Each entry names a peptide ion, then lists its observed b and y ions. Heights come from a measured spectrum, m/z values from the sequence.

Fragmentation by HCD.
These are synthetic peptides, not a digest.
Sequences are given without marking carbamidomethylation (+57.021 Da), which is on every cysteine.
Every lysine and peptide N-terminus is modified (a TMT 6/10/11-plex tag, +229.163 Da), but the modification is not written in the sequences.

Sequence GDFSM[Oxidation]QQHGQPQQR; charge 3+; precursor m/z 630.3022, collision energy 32
175.12: 16 [y1]
303.18: 5 [y2]
402.22: 16 [b2]
425.72: 45 [y7^2+]
489.75: 3 [y8^2+]
528.29: 79 [y4]
549.29: 11 [b3]
588.77: 18 [b8^2+]
617.28: 18 [b9^2+]
627.29: 3 [y10^2+]
636.32: 24 [b4]
656.35: 16 [y5]
681.31: 37 [b10^2+]
713.37: 100 [y6]
744.34: 5 [y12^2+]
783.35: 21 [b5]
793.86: 5 [b12^2+]
850.43: 63 [y7]
857.89: 5 [b13^2+]
911.41: 16 [b6]
978.49: 11 [y8]
1039.47: 21 [b7]
1106.54: 3 [y9]

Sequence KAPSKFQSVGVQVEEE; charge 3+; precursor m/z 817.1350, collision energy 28
148.06: 36 [y1]
277.10: 26 [y2]
294.22: 6 [b1^2+]
329.74: 14 [b2^2+]
406.15: 16 [y3]
421.78: 2 [b4^2+]
505.21: 10 [y4]
587.43: 8 [b1]
600.41: 12 [b5^2+]
633.27: 10 [y5]
658.47: 10 [b2]
673.94: 12 [b6^2+]
737.97: 26 [b7^2+]
781.49: 34 [b8^2+]
789.36: 4 [y7]
831.02: 58 [b9^2+]
859.53: 48 [b10^2+]
909.07: 78 [b11^2+]
973.10: 100 [b12^2+]
1022.63: 38 [b13^2+]
1087.15: 30 [b14^2+]

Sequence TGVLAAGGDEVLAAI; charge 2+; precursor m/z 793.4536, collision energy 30
132.10: 6 [y1]
203.14: 17 [y2]
274.18: 7 [y3]
331.22: 1 [b1]
387.26: 4 [y4]
487.31: 15 [b3]
671.43: 77 [b5]
742.47: 76 [b6]
799.49: 25 [b7]
856.51: 23 [b8]
971.54: 25 [b9]
1100.58: 100 [b10]
1199.65: 55 [b11]
1312.73: 11 [b12]

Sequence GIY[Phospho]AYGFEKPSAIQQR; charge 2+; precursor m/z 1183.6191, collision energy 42
175.12: 35 [y1]
287.19: 100 [b1]
303.18: 12 [y2]
400.28: 66 [b2]
431.24: 13 [y3]
544.32: 10 [y4]
578.85: 4 [y8^2+]
615.36: 10 [y5]
643.31: 33 [b3]
702.39: 4 [y6]
714.34: 20 [b4]
784.40: 3 [b9^2+]
799.44: 45 [y7]
877.41: 10 [b5]
934.43: 8 [b6]
1081.50: 5 [b7]
1156.70: 18 [y8]
1210.54: 8 [b8]
1285.74: 5 [y9]
1432.81: 4 [y10]
1489.83: 11 [y11]
1652.90: 5 [y12]
1723.93: 4 [y13]

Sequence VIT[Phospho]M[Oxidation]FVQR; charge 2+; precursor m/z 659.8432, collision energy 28
175.12: 100 [y1]
303.18: 67 [y2]
329.24: 98 [b1]
402.25: 50 [y3]
442.32: 61 [b2]
549.31: 37 [y4]
696.35: 96 [y5]
917.44: 24 [b5]
1016.51: 22 [b6]
1144.57: 14 [b7]